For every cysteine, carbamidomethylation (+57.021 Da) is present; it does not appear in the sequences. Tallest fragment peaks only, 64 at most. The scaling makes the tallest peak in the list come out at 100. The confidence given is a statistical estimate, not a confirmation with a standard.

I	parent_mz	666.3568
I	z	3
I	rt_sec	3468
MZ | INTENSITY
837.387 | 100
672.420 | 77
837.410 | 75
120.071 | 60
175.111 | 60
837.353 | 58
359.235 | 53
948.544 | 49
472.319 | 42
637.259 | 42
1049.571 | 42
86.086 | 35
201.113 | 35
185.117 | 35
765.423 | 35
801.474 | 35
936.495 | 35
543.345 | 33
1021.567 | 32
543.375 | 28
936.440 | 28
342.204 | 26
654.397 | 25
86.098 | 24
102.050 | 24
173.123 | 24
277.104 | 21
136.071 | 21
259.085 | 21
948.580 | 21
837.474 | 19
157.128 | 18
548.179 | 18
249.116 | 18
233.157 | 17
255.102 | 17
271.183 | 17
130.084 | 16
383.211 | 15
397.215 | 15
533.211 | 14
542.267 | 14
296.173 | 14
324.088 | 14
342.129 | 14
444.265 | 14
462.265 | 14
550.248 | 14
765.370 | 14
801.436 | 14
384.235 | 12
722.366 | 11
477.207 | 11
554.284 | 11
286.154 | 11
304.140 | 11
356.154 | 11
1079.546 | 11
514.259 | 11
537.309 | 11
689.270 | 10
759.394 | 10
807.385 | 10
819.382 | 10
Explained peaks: {"86.098": "imm. L/I", "173.123": "a2", "271.183": "y2-NH3", "342.204": "y3-NH3", "359.235": "y3", "444.265": "b4", "472.319": "y4", "477.207": "internal-FEEA", "542.267": "b5-NH3", "543.375": "y5", "654.397": "y6-H2O", "672.420": "y6", "722.366": "b6", "801.436": "y7", "819.382": "b7-H2O", "837.387": "b7", "936.440": "b8", "948.544": "y8", "1049.571": "b9"}
Peptide: SISRDYDVLFEEAIALR, 99%
Modified residues: none | Elemental formula: C89H141N23O29 | Theoretical neutral mass: 1996.0266 Da

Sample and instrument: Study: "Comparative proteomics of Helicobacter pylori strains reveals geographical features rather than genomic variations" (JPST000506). Recorded for this sample: organism: Helicobacter pylori. Peptides were generated by digestion with trypsin.